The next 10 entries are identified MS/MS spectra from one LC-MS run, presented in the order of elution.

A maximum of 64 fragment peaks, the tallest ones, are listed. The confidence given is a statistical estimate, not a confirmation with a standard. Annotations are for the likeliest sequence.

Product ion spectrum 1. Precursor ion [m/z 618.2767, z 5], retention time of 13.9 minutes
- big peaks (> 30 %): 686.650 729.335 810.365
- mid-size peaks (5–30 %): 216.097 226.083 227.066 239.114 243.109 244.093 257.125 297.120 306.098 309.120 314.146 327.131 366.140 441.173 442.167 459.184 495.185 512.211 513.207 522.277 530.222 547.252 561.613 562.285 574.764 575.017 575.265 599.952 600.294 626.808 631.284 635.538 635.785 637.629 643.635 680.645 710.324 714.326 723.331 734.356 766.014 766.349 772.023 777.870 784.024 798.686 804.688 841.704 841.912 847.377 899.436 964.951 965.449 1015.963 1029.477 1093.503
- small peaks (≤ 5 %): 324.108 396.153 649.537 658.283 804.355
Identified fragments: 257.125 (y(2)); 522.277 (y(4)); 562.285 (y(9)++); 626.808 (y(10)++); 734.356 (y(12)++); 777.870 (y(13)++); 841.912 (y(14)++); 561.613 (y(14)+++); 899.436 (y(15)++); 599.952 (y(15)+++); 964.951 (y(16)++); 643.635 (y(16)+++); 1029.477 (y(17)++); 686.650 (y(17)+++); 710.324 (y(18)+++); 1093.503 (y(19)++); 729.335 (y(19)+++); 772.023 (y(20)+++); 810.365 (y(21)+++); 459.184 (b(4)); 530.222 (b(5)); 658.283 (b(6)); 239.114 (y(2)-H2O); 327.131 (b(3)-H2O); 441.173 (b(4)-H2O); 512.211 (b(5)-H2O); 216.097 (int SQ); 243.109 (int QN); 244.093 (int QD); 314.146 (int QNA); 965.449 (y(16)++ 13C)
Suggested sequence: ESQNAQDQGAEMDKSSQETQRSEHKTH as its M+1 isotope [90%]
Mods: none | Calculated mass: 3085.3391 Da | Observed mass: 3086.347 Da (M+1 peak)

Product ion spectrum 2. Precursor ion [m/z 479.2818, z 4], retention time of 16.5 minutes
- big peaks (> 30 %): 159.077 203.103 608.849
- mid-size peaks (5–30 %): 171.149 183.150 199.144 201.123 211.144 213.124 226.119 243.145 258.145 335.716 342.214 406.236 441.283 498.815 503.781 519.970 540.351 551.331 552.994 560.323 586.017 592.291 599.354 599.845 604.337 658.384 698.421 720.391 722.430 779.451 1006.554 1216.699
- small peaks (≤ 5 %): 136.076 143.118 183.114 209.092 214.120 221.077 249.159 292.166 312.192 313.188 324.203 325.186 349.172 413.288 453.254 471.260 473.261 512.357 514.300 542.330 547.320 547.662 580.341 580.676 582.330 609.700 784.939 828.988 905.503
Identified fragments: 221.077 (y(2)); 349.172 (y(3)); 592.291 (y(5)); 720.391 (y(6)); 905.503 (y(8)); 453.254 (y(8)++); 1006.554 (y(9)); 503.781 (y(9)++); 560.323 (y(10)++); 1216.699 (y(11)); 608.849 (y(11)++); 406.236 (y(11)+++); 658.384 (y(12)++); 722.430 (y(13)++); 779.451 (y(14)++); 519.970 (y(14)+++); 828.988 (y(15)++); 552.994 (y(15)+++); 586.017 (y(16)+++); 609.700 (y(17)+++); 159.077 (b(2)); 258.145 (b(3)); 471.260 (b(5)); 599.354 (b(6)); 698.421 (b(7)); 599.845 (y(11)-H2O++); 582.330 (b(6)-NH3); 171.149 (int VV-CO); 183.150 (int PL-CO); 199.144 (int VV); 211.144 (int PL); 214.120 (int VN); 243.145 (int NK); 312.192 (int PLT); 313.188 (int VVN); 342.214 (int VNK); 441.283 (int VVNK)
Suggested sequence: SAVVNKVPLTGKKKDKSD [99%]
Mods: none | Calculated mass: 1913.0946 Da | Mass error: +1.8 ppm | Observed mass: 1913.098 Da

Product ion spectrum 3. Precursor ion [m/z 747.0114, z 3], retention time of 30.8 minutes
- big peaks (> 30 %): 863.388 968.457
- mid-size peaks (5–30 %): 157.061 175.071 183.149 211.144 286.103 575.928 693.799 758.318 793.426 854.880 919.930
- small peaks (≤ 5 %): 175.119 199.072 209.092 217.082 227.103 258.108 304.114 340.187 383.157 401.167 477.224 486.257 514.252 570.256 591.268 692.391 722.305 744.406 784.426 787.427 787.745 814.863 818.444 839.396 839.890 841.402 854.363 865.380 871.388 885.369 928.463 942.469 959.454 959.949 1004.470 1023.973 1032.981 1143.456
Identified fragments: 175.119 (y(1)); 477.224 (y(4)); 591.268 (y(5)); 722.305 (y(6)); 885.369 (y(7)); 1143.456 (y(9)); 693.799 (y(11)++); 758.318 (y(12)++); 814.863 (y(13)++); 863.388 (y(14)++); 919.930 (y(15)++); 968.457 (y(16)++); 1032.981 (y(17)++); 175.071 (b(2)); 304.114 (b(3)); 401.167 (b(4)); 514.252 (b(5)); 854.880 (y(14)-NH3++); 959.454 (y(16)-H2O++); 959.949 (y(16)-NH3++); 1023.973 (y(17)-H2O++); 157.061 (b(2)-H2O); 286.103 (b(3)-H2O); 383.157 (b(4)-H2O); 486.257 (a(5)); 183.149 (int PI-CO); 199.072 (int SE-H2O); 209.092 (int EP-H2O); 211.144 (int PI); 217.082 (int SE); 227.103 (int EP); 340.187 (int EPI)
Suggested sequence: SSEPIPLESREEYMNGMNR [99%]
Mods: none | Calculated mass: 2238.0045 Da | Mass error: +3.5 ppm | Observed mass: 2238.012 Da

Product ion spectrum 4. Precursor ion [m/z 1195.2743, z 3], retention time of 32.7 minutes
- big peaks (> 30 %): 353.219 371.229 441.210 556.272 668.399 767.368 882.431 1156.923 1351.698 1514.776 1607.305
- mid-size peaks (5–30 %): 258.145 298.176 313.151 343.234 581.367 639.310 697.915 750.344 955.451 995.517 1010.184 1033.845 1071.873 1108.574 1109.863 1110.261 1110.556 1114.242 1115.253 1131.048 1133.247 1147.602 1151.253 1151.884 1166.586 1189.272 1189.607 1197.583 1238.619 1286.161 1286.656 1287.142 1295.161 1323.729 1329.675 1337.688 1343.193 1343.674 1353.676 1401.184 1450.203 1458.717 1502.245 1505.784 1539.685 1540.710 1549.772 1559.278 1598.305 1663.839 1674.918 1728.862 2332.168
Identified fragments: 556.272 (y(6)); 882.431 (y(9)); 995.517 (y(10)); 1323.729 (y(13)); 1674.918 (y(16)); 1458.717 (y(28)++); 1607.305 (y(31)++); 1071.873 (y(31)+++); 1663.839 (y(32)++); 258.145 (b(2)); 371.229 (b(3)); 581.367 (b(5)); 668.399 (b(6)); 1197.583 (b(11)); 955.451 (b(18)++); 1131.048 (b(21)++); 1238.619 (b(23)++); 1295.161 (b(24)++); 1351.698 (b(25)++); 1514.776 (b(28)++); 441.210 (y(5)-H2O); 767.368 (y(8)-H2O); 1401.184 (y(27)-H2O++); 1450.203 (y(28)-NH3++); 1549.772 (y(30)-H2O++); 353.219 (b(3)-H2O); 1343.193 (b(25)-NH3++); 1505.784 (b(28)-H2O++); 1598.305 (b(30)-NH3++); 343.234 (a(3)); 1189.272 (parent-H2O+++); 1189.607 (parent-NH3+++); 298.176 (int PLS); 313.151 (int QPS); 639.310 (int PTQPSQ)
Suggested sequence: KEIPLSPMGEDSAPRDADTLHSKLIPTQPSQGAP [90%]
Mods: none | Calculated mass: 3582.7988 Da | Mass error: +0.6 ppm | Observed mass: 3582.801 Da

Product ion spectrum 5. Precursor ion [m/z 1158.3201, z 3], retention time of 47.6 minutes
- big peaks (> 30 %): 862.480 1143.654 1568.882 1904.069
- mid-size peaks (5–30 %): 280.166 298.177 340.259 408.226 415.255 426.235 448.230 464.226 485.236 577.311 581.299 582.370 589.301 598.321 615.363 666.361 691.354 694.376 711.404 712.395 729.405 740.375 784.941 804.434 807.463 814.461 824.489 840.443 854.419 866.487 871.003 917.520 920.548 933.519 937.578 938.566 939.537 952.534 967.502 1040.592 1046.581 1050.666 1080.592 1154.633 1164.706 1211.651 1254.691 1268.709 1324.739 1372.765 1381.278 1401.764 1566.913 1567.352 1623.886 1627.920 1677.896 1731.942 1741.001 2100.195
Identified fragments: 415.255 (y(4)); 666.361 (y(6)); 862.480 (y(8)); 933.519 (y(9)); 1143.654 (y(11)); 1372.765 (y(13)); 1568.882 (y(15)); 784.941 (y(15)++); 1731.942 (y(16)); 866.487 (y(16)++); 1154.633 (y(21)++); 1211.651 (y(22)++); 1324.739 (y(24)++); 1381.278 (y(25)++); 340.259 (b(3)); 582.370 (b(5)); 711.404 (b(6)); 824.489 (b(7)); 937.578 (b(8)); 1050.666 (b(9)); 1164.706 (b(10)); 1627.920 (b(14)); 814.461 (b(14)++); 1741.001 (b(15)); 871.003 (b(15)++); 1904.069 (b(16)); 952.534 (b(16)++); 2100.195 (b(18)); 1254.691 (y(12)-NH3); 694.376 (b(6)-NH3); 807.463 (b(7)-NH3); 920.548 (b(8)-NH3); 280.166 (int PVT-H2O); 298.177 (int PVT); 426.235 (int LNPT); 448.230 (int PVHN); 464.226 (int PTHQ); 485.236 (int LNQE); 577.311 (int PTHQI); 615.363 (int PLAPVH); 740.375 (int PTHQIY)
Suggested sequence: LLLNQELLLNPTHQIYPVTQPLAPVHNPISV as its M+1 isotope [90%]
Mods: none | Calculated mass: 3470.9290 Da | Observed mass: 3471.938 Da (M+1 peak)

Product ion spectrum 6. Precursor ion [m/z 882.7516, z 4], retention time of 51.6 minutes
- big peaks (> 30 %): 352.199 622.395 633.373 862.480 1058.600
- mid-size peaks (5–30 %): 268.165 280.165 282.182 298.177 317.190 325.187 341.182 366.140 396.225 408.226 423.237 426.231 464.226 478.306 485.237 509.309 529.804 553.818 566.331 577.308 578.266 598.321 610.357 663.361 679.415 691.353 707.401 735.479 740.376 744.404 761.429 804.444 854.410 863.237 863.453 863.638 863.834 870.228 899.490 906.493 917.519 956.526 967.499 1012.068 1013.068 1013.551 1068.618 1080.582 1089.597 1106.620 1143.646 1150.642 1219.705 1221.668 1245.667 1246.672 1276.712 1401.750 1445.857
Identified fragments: 352.199 (y(3)); 423.237 (y(4)); 633.373 (y(6)); 317.190 (y(6)++); 761.429 (y(7)); 862.480 (y(8)); 1058.600 (y(10)); 529.804 (y(10)++); 1221.668 (y(11)); 899.490 (y(16)++); 268.165 (b(3)); 566.331 (b(6)); 679.415 (b(7)); 744.404 (y(7)-NH3); 1245.667 (y(22)-H2O++); 280.165 (int PVT-H2O); 282.182 (int PLA); 298.177 (int PVT); 325.187 (int PVQ); 396.225 (int PVQA); 464.226 (int PTHQ); 478.306 (int PLAPV); 485.237 (int LNQE); 509.309 (int PVQAL); 577.308 (int PTHQI); 622.395 (int PVQALL); 740.376 (int PTHQIY)
Suggested sequence: AVPVQALLLNQELLLNPTHQIYPVTQPLAPVH as its M+1 isotope [90%]
Mods: none | Calculated mass: 3525.9712 Da | Observed mass: 3526.977 Da (M+1 peak)

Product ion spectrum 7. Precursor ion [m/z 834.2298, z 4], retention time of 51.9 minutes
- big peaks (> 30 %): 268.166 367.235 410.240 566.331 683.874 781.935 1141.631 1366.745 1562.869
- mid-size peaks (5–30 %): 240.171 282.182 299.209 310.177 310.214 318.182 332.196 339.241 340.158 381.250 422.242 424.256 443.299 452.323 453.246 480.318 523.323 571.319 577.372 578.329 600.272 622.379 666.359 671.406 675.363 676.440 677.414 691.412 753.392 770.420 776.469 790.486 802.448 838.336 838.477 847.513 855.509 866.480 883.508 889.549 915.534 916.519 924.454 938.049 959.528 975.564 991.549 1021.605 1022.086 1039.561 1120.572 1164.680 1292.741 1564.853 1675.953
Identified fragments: 443.299 (y(4)); 671.406 (y(6)); 802.448 (y(7)); 915.534 (y(8)); 1141.631 (y(10)); 571.319 (y(10)++); 1366.745 (y(12)); 683.874 (y(12)++); 1562.869 (y(14)); 781.935 (y(14)++); 1675.953 (y(15)); 838.477 (y(15)++); 855.509 (y(24)+++); 318.182 (b(3)); 770.420 (b(7)); 883.508 (b(8)); 1164.680 (b(11)); 1292.741 (b(12)); 675.363 (y(12)-NH3++); 753.392 (b(7)-NH3); 866.480 (b(8)-NH3); 268.166 (int PAV); 282.182 (int PLA); 310.214 (int VLP); 367.235 (int PAVV); 410.240 (int PLAQ); 422.242 (int PVPQ); 453.246 (int LPQN); 480.318 (int PAVVL); 566.331 (int PQNIL); 577.372 (int PAVVLP); 578.329 (int PLAQPA); 600.272 (int PEIME)
Suggested sequence: GFLPQNILPLAQPAVVLPVPQPEIMEVPKAK [90%]
Mods: none | Calculated mass: 3332.8934 Da | Mass error: -1.0 ppm | Observed mass: 3332.890 Da

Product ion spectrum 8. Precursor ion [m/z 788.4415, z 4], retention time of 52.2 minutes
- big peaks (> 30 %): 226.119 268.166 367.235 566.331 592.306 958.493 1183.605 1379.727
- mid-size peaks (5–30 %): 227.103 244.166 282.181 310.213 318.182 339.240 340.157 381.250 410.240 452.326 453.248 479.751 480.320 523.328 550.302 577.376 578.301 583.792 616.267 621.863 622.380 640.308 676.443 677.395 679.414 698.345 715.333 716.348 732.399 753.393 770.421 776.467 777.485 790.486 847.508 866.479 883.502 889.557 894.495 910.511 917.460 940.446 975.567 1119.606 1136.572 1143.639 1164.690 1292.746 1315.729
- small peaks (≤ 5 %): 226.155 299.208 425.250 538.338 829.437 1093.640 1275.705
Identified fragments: 244.166 (y(2)); 732.399 (y(6)); 958.493 (y(8)); 479.751 (y(8)++); 1183.605 (y(10)); 592.306 (y(10)++); 1379.727 (y(12)); 318.182 (b(3)); 770.421 (b(7)); 883.502 (b(8)); 1093.640 (b(10)); 1164.690 (b(11)); 1292.746 (b(12)); 226.155 (y(2)-H2O); 894.495 (y(8)-CH4SO); 1119.606 (y(10)-CH4SO); 583.792 (y(10)-NH3++); 1315.729 (y(12)-CH4SO); 640.308 (b(6)-NH3); 753.393 (b(7)-NH3); 866.479 (b(8)-NH3); 1275.705 (b(12)-NH3); 268.166 (int PAV); 282.181 (int PLA); 310.213 (int VLP); 367.235 (int PAVV); 410.240 (int PLAQ); 453.248 (int LPQN); 480.320 (int PAVVL); 566.331 (int PQNIL); 577.376 (int PAVVLP); 616.267 (int PEIM(ox)E); 715.333 (int PEIM(ox)EV)
Suggested sequence: GFLPQNILPLAQPAVVLPVPQPEIM(ox)EVPK [90%]
Mods: oxidation on M25 | Calculated mass: 3149.7563 Da | Mass error: -6.1 ppm | Observed mass: 3149.737 Da

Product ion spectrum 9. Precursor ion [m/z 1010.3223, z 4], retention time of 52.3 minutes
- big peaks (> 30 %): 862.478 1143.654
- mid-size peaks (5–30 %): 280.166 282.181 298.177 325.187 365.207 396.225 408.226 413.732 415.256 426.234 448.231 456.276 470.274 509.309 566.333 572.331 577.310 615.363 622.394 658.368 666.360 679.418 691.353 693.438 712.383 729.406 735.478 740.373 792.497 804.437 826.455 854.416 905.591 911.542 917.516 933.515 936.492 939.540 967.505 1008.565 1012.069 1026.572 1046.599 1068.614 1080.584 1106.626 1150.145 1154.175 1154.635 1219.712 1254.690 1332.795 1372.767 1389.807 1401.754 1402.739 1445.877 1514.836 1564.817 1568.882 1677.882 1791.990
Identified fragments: 415.256 (y(4)); 666.360 (y(6)); 862.478 (y(8)); 933.515 (y(9)); 1046.599 (y(10)); 1143.654 (y(11)); 572.331 (y(11)++); 1372.767 (y(13)); 1568.882 (y(15)); 1154.635 (y(21)++); 566.333 (b(6)); 679.418 (b(7)); 792.497 (b(8)); 905.591 (b(9)); 1389.807 (b(13)); 1254.690 (y(12)-NH3); 280.166 (int PVT-H2O); 282.181 (int PLA); 298.177 (int PVT); 325.187 (int PVQ); 396.225 (int PVQA); 426.234 (int LNPT); 448.231 (int PVHN); 509.309 (int PVQAL); 577.310 (int PTHQI); 615.363 (int PLAPVH); 622.394 (int PVQALL); 658.368 (int PVHNPI); 740.373 (int PTHQIY)
Suggested sequence: AVPVQALLLNQELLLNPTHQIYPVTQPLAPVHNPISV as its M+1 isotope [90%]
Mods: none | Calculated mass: 4036.2514 Da | Observed mass: 4037.260 Da (M+1 peak)

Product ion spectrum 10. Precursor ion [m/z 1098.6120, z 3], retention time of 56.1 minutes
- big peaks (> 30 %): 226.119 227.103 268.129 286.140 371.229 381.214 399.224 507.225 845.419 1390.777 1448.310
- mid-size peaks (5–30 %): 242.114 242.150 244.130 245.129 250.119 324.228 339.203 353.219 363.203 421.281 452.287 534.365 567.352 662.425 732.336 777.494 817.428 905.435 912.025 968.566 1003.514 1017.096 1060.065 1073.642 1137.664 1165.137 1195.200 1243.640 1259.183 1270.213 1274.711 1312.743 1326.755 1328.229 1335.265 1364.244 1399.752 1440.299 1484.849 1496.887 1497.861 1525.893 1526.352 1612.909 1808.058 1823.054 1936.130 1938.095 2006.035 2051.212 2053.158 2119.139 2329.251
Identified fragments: 244.130 (y(2)); 567.352 (y(5)); 777.494 (y(7)); 1496.887 (y(13)); 2051.212 (y(18)); 1195.200 (y(21)++); 1448.310 (y(25)++); 286.140 (b(3)); 399.224 (b(4)); 905.435 (b(8)); 1243.640 (b(11)); 1259.183 (b(22)++); 1364.244 (b(24)++); 226.119 (y(2)-H2O); 227.103 (y(2)-NH3); 339.203 (y(3)-H2O); 452.287 (y(4)-H2O); 1936.130 (y(17)-H2O); 968.566 (y(17)-H2O++); 1017.096 (y(18)-H2O++); 1073.642 (y(19)-H2O++); 1137.664 (y(20)-H2O++); 1390.777 (y(24)-H2O++); 268.129 (b(3)-H2O); 381.214 (b(4)-H2O); 371.229 (a(4)); 242.150 (int QI); 245.129 (int PF); 324.228 (int LPL); 421.281 (int LPLP); 507.225 (int PFFD); 534.365 (int PLPLL); 662.425 (int PLPLLQ); 732.336 (int PFFDPQ)
Suggested sequence: SPTIPFFDPQIPKLTDLENLHLPLPLLQP [90%]
Mods: none | Calculated mass: 3292.8111 Da | Mass error: +0.9 ppm | Observed mass: 3292.814 Da

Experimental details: The sample is from Homo sapiens. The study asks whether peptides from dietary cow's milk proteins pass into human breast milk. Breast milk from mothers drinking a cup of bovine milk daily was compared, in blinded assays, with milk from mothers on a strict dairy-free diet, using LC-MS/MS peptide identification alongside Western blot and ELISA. Breast milk peptide extracts analysed by HPLC-high resolution MS/MS on a Q Exactive instrument; peptides matched to bovine milk proteins. Fragmentation: HCD.